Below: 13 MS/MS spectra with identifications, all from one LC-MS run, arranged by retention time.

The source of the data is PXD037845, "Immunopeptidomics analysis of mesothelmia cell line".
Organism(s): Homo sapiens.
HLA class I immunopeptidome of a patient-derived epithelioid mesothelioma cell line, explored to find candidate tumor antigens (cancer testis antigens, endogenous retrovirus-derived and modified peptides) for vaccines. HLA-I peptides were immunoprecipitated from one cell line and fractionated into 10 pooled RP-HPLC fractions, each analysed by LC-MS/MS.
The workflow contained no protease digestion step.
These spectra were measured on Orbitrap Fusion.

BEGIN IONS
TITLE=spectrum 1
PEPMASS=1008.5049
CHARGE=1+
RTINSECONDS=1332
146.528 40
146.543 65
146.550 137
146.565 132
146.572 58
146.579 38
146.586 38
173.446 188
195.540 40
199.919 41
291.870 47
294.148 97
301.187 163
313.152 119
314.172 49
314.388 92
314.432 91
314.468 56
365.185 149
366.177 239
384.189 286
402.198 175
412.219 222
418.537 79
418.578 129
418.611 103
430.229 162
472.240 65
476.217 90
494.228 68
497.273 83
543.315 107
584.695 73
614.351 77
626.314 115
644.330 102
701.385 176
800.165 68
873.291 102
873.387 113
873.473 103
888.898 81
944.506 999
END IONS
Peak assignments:
* 294.148 = y2
* 301.187 = y3-CH4SO
* 365.185 = y3
* 384.189 = b5-H2O
* 402.198 = b5
* 430.229 = y4-CH4SO
* 476.217 = y4-H2O
* 494.228 = y4
* 497.273 = b6-H2O
* 543.315 = y5-CH4SO
* 614.351 = y6-CH4SO
* 626.314 = b7-H2O
* 644.330 = b7
* 701.385 = y7-CH4SO
* 944.506 = precursor-CH4SO
Candidates:
1) ATASAIEAM(+15.99)K (prob. 0.90)

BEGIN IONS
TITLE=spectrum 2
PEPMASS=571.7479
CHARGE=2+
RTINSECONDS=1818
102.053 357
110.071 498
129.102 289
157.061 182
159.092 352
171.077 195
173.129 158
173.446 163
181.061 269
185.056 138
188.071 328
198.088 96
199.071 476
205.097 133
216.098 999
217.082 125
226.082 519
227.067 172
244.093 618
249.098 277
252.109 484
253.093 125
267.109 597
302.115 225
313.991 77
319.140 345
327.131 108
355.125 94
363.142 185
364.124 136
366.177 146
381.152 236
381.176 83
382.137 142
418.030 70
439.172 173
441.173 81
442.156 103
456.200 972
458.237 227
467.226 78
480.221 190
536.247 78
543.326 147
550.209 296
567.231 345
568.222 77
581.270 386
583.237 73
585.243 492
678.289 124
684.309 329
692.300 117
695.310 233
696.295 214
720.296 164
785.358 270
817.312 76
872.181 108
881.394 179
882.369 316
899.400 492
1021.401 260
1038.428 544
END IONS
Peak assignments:
* 110.071 = imm. H
* 159.092 = imm. W
* 205.097 = y1
* 216.098 = a2
* 226.082 = b2-H2O
* 227.067 = b2-NH3
* 244.093 = b2
* 249.098 = int EH-H2O
* 252.109 = int HN
* 267.109 = int EH
* 302.115 = y2-NH3
* 319.140 = y2
* 363.142 = int EHN-H2O
* 366.177 = int VEH
* 381.152 = int EHN
* 439.172 = y3-NH3
* 441.173 = b4-H2O
* 442.156 = b4-NH3
* 456.200 = y3
* 467.226 = int TVEH
* 480.221 = int VEHN
* 567.231 = y4-H2O
* 585.243 = y4
* 684.309 = y5
* 785.358 = y6
* 881.394 = y7-H2O
* 882.369 = y7-NH3
* 899.400 = y7
Candidates:
1) NENTVEHNW (prob. 0.99)

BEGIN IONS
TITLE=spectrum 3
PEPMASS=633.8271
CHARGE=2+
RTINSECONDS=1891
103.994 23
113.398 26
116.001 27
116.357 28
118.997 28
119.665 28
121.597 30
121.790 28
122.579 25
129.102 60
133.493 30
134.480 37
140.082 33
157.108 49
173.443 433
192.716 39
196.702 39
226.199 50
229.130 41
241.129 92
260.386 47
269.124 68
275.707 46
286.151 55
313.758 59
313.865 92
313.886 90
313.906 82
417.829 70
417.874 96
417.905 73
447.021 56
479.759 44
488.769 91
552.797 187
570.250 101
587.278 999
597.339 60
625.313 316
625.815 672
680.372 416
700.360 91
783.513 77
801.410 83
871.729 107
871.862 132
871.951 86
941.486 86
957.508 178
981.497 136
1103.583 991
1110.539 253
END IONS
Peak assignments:
* 269.124 = b2-NH3
* 286.151 = b2
* 570.250 = b5-NH3
* 587.278 = b5
* 625.313 = precursor-NH3++
* 680.372 = y5
* 700.360 = b6
* 801.410 = b7
* 957.508 = b8
* 981.497 = y8
* 1110.539 = y9
Candidates:
1) REVSDLTRQY (prob. 0.99)

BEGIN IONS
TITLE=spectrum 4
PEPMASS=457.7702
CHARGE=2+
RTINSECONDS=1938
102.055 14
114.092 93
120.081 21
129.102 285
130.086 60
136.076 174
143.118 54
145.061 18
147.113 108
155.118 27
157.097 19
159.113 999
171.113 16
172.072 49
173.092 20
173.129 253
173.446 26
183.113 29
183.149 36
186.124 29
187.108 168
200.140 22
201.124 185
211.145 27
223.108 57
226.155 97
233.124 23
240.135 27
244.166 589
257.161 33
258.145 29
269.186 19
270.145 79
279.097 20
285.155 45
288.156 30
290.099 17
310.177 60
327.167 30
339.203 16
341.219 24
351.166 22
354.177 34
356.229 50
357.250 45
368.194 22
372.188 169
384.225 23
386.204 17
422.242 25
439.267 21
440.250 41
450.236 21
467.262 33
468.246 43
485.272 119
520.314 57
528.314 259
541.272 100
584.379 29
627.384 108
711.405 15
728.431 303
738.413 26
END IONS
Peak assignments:
* 129.102 = y1-H2O
* 130.086 = y1-NH3
* 147.113 = y1
* 157.097 = int VG
* 159.113 = a2
* 172.072 = int GN
* 173.129 = int VT-CO
* 183.113 = int VT-H2O
* 183.149 = int IP-CO
* 187.108 = b2
* 201.124 = int VT
* 211.145 = int IP
* 226.155 = y2-H2O
* 240.135 = int TVG-H2O
* 244.166 = y2
* 258.145 = int TVG
* 270.145 = b3-H2O
* 285.155 = int GNI
* 288.156 = b3
* 357.250 = y3
* 372.188 = int TVGN
* 384.225 = int VGNI
* 528.314 = y5
* 627.384 = y6
* 711.405 = y7-NH3
* 728.431 = y7
Candidates:
1) SVTVGNIPK (prob. 0.99)

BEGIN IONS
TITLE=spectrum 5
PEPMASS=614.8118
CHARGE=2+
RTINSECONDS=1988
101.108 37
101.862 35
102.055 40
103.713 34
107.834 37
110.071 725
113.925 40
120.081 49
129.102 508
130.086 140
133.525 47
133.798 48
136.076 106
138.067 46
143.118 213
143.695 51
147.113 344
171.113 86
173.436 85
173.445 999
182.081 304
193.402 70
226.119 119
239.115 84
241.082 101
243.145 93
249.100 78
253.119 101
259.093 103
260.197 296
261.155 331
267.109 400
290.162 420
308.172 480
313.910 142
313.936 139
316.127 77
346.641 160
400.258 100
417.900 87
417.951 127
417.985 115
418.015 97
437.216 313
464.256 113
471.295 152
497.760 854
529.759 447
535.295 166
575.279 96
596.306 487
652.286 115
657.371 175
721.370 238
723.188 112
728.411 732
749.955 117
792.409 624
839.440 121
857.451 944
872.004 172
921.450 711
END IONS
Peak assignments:
* 101.108 = imm. K
* 102.055 = imm. E
* 110.071 = imm. H
* 129.102 = y1-H2O
* 130.086 = y1-NH3
* 143.118 = a2
* 147.113 = y1
* 171.113 = b2
* 260.197 = y2
* 290.162 = b3-H2O
* 308.172 = b3
* 400.258 = y4-CH4SO
* 437.216 = b4
* 464.256 = y4
* 471.295 = y5-CH4SO
* 497.760 = y9-CH4SO++
* 529.759 = y9++
* 535.295 = y5
* 657.371 = y6-CH4SO
* 721.370 = y6
* 728.411 = y7-CH4SO
* 792.409 = y7
* 857.451 = y8-CH4SO
* 921.450 = y8
Candidates:
1) AVHEAWAGM(+15.99)LK (prob. 0.99)

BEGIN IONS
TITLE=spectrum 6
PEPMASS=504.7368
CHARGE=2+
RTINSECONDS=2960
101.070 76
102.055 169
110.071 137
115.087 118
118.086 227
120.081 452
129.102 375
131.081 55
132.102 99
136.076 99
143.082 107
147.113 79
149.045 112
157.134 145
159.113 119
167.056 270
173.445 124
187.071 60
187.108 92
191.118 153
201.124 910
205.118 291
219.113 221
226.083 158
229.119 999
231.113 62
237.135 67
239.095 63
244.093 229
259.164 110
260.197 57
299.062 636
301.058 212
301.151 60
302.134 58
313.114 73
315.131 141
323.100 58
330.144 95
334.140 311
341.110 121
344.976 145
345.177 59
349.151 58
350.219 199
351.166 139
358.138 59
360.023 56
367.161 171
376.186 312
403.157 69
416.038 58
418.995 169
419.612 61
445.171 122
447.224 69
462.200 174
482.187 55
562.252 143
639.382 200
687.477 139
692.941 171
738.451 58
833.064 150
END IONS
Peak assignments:
* 101.070 = imm. Q
* 102.055 = imm. E
* 118.086 = y1
* 120.081 = imm. F
* 187.108 = y2-H2O
* 201.124 = a2
* 205.118 = y2
* 229.119 = b2
* 301.151 = y3-H2O
* 302.134 = y3-NH3
* 315.131 = int ADQ
* 334.140 = int FAD
* 358.138 = int DQN
* 376.186 = b3
* 445.171 = int DQNS
* 447.224 = b4
* 462.200 = int FADQ
* 562.252 = b5
Candidates:
1) VEFADQNSV (prob. 0.99)

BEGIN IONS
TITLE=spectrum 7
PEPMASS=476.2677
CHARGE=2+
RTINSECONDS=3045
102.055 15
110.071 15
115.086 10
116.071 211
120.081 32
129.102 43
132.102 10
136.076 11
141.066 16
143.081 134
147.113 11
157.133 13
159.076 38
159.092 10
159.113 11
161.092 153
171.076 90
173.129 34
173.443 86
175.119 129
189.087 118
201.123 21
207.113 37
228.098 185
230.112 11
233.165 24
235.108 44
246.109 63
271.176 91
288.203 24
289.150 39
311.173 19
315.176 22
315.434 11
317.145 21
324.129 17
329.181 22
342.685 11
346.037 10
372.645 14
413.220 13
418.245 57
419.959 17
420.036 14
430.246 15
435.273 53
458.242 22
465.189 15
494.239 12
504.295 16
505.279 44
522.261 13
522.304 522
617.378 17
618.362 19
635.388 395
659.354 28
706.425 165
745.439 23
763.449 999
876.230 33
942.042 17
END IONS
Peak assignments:
* 120.081 = imm. F
* 141.066 = int TG-H2O
* 159.076 = int TG
* 161.092 = a2
* 171.076 = b2-H2O
* 173.129 = int IS-CO
* 175.119 = y1
* 189.087 = b2
* 201.123 = int IS
* 207.113 = int SF-CO
* 228.098 = b3-H2O
* 230.112 = int TGA
* 235.108 = int SF
* 246.109 = b3
* 271.176 = y2-NH3
* 288.203 = y2
* 289.150 = a4
* 317.145 = b4
* 329.181 = int GAIS
* 418.245 = y3-NH3
* 435.273 = y3
* 504.295 = y4-H2O
* 505.279 = y4-NH3
* 522.304 = y4
* 617.378 = y5-H2O
* 618.362 = y5-NH3
* 635.388 = y5
* 706.425 = y6
* 745.439 = y7-H2O
* 763.449 = y7
Candidates:
1) STGAISFLR (prob. 0.99)

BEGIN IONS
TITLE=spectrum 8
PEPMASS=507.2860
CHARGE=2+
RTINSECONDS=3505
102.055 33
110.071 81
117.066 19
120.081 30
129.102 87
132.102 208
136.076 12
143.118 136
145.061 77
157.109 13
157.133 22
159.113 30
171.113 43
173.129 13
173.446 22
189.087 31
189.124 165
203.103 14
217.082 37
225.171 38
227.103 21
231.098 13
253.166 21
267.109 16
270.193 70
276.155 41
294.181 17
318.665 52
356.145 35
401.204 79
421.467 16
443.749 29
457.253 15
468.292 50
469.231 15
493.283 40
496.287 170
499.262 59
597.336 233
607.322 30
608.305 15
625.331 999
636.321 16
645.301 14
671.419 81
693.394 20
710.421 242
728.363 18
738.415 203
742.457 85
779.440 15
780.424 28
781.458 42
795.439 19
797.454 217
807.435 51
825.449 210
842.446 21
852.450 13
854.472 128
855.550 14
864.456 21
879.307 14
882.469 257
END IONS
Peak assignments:
* 102.055 = imm. E
* 117.066 = int SG-CO
* 132.102 = y1
* 145.061 = int SG
* 171.113 = y2-H2O
* 189.124 = y2
* 227.103 = int PE
* 253.166 = b2-NH3
* 270.193 = b2
* 276.155 = y3
* 356.145 = int PEE
* 468.292 = a4
* 469.231 = int LPEE
* 496.287 = b4
* 597.336 = a5
* 607.322 = b5-H2O
* 608.305 = b5-NH3
* 625.331 = b5
* 710.421 = a6
* 738.415 = b6
* 797.454 = a7
* 807.435 = b7-H2O
* 825.449 = b7
* 854.472 = a8
* 864.456 = b8-H2O
* 882.469 = b8
Candidates:
1) RLPEEISGL (prob. 0.99)

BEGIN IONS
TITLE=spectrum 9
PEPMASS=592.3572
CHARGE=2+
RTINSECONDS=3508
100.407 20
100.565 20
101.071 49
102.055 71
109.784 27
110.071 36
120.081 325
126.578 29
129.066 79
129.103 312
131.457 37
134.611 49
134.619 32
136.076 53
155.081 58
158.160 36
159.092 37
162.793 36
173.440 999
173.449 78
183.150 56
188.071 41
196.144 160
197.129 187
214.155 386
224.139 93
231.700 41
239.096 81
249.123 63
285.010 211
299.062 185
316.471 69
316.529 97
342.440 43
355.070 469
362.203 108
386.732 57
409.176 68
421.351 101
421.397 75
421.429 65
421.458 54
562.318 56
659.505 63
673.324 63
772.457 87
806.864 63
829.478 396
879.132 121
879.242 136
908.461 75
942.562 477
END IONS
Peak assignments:
* 101.071 = a1
* 129.103 = y1-H2O
* 214.155 = a2
* 224.139 = b2-H2O
* 362.203 = y3
* 386.732 = y7++
* 562.318 = y5
* 772.457 = y7
* 829.478 = y8
* 942.562 = y9
Candidates:
1) QILGPLSITNK (prob. 0.99)

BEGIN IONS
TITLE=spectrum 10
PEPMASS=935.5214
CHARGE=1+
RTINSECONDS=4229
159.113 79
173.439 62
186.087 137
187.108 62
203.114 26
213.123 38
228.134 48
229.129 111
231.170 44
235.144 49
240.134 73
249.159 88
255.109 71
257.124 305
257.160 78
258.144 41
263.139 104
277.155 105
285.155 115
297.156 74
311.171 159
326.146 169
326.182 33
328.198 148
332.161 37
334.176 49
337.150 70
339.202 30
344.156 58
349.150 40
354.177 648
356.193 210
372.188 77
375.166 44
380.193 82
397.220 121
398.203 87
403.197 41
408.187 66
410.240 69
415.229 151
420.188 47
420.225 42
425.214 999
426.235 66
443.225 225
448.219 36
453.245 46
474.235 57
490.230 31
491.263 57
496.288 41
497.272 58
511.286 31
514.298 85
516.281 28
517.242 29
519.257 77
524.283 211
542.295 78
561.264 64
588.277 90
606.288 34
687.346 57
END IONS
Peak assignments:
* 159.113 = a2
* 186.087 = int AGG
* 187.108 = b2
* 228.134 = int VAG
* 231.170 = y2
* 257.124 = int AGGA
* 258.144 = b3
* 285.155 = int VAGG
* 334.176 = int AVY
* 354.177 = b5-H2O
* 372.188 = b5
* 415.229 = a6
* 425.214 = b6-H2O
* 443.225 = b6
* 514.298 = a7
* 524.283 = b7-H2O
* 542.295 = b7
* 687.346 = b8-H2O
Candidates:
1) SVAGGAVYLV (prob. 0.99)

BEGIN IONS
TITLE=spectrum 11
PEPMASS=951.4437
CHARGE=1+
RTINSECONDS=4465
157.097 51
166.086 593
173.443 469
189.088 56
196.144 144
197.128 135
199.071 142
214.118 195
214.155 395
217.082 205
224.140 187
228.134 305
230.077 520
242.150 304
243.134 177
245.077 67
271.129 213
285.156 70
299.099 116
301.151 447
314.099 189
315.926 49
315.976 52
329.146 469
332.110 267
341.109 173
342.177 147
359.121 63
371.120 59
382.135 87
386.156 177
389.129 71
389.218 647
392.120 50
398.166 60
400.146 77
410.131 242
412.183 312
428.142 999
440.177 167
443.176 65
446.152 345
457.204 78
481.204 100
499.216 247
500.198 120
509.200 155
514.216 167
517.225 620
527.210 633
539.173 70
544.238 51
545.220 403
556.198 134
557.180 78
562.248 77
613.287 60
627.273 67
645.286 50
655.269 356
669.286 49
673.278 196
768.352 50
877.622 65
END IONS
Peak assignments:
* 166.086 = y1
* 189.088 = a2
* 214.118 = int GGV
* 217.082 = b2
* 230.077 = int DGG
* 285.156 = int GVQ
* 329.146 = int DGGV
* 332.110 = b3
* 342.177 = int GGVQ
* 359.121 = int EDGG
* 371.120 = b4-H2O
* 389.129 = b4
* 389.218 = y3-H2O
* 428.142 = b5-H2O
* 446.152 = b5
* 517.225 = a6
* 527.210 = b6-H2O
* 545.220 = b6
* 645.286 = a7
* 655.269 = b7-H2O
* 673.278 = b7
* 768.352 = b8-H2O
Candidates:
1) SEDGGVQLF (prob. 0.99)

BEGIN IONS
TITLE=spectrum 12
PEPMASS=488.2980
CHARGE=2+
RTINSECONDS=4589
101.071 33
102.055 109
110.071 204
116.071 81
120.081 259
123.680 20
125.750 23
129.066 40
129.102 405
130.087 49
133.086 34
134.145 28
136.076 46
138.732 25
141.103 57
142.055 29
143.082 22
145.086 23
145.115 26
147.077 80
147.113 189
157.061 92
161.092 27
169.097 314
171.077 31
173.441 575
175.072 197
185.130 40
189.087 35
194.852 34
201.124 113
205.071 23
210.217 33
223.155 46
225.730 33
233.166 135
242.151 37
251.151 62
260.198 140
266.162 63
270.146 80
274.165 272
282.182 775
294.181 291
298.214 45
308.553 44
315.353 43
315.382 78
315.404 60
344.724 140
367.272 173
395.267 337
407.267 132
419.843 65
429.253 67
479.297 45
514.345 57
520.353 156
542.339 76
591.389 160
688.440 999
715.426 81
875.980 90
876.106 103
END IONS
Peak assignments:
* 120.081 = imm. F
* 129.102 = y1-H2O
* 130.087 = y1-NH3
* 147.077 = a2
* 147.113 = y1
* 157.061 = b2-H2O
* 175.072 = b2
* 270.146 = b3-H2O
* 282.182 = int LPA
* 294.181 = y2
* 298.214 = int ALL
* 344.724 = y6++
* 395.267 = int LPAL
* 407.267 = y3
* 479.297 = precursor-H2O++
* 520.353 = y4
* 542.339 = int PALLF
* 591.389 = y5
* 688.440 = y6
Candidates:
1) SSLPALLFK (prob. 0.99)

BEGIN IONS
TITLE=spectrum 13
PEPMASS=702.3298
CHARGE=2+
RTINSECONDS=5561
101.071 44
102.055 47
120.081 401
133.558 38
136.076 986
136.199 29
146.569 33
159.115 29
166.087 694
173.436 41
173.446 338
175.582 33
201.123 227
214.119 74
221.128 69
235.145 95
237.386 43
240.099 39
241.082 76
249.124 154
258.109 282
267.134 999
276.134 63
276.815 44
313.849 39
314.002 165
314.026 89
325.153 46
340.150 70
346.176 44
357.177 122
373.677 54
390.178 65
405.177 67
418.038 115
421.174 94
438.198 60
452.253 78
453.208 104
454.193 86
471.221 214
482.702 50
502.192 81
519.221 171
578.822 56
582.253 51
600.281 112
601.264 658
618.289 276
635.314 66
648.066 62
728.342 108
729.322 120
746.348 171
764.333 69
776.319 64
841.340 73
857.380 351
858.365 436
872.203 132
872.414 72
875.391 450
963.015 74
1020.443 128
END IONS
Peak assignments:
* 101.071 = a1
* 102.055 = imm. E
* 120.081 = imm. F
* 136.076 = imm. Y
* 166.087 = y1
* 201.123 = int VT
* 214.119 = int VN
* 240.099 = b2-H2O
* 241.082 = b2-NH3
* 249.124 = y2-H2O
* 258.109 = b2
* 267.134 = y2
* 276.134 = int FQ
* 340.150 = b3-NH3
* 357.177 = b3
* 390.178 = int NFQ
* 405.177 = int FQE
* 421.174 = int QEY
* 453.208 = b4-H2O
* 454.193 = b4-NH3
* 471.221 = b4
* 519.221 = int NFQE
* 600.281 = b5-H2O
* 601.264 = b5-NH3
* 618.289 = b5
* 728.342 = b6-H2O
* 729.322 = b6-NH3
* 746.348 = b6
* 857.380 = b7-H2O
* 858.365 = b7-NH3
* 875.391 = b7
* 1020.443 = b8-H2O
Candidates:
1) QEVNFQEYVTF (prob. 0.99)